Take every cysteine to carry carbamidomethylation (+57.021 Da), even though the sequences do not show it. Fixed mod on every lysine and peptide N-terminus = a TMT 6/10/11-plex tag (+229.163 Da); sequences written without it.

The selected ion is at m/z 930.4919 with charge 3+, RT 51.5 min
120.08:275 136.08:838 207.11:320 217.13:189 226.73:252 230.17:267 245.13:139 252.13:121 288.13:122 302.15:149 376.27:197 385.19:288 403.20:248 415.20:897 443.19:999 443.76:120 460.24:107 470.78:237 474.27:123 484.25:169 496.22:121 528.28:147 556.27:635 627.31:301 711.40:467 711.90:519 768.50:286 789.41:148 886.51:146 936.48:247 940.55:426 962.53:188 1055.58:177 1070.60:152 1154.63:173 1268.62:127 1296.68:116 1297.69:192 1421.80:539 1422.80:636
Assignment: ELTESFMEALIPEPSPGNIEK [90%]
Calculated mass: 2788.4610 Da; Explained intensity: 14%; Cleavages seen: 6 of 20; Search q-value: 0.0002; Precursor neutral mass: 2788.454 Da; Order taken from the database: E1-S5, M7-I11, P12-E13, P14-S15, P16-E20
Fragment matches: 120.08 Imm-F, 230.17 intact tag, 376.27 y1, 443.76 y6 2+, 789.41 b5, 886.51 y6, 936.48 b6, 1070.60 y8, 1296.68 y10

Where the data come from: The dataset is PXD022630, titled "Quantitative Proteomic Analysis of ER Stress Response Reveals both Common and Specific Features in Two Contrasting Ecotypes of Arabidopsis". Biological source: Arabidopsis thaliana. Conditions of this sample: material: whole seedlings. The peptides result from digestion with trypsin. The spectra come from Q Exactive, and fragmentation was by HCD.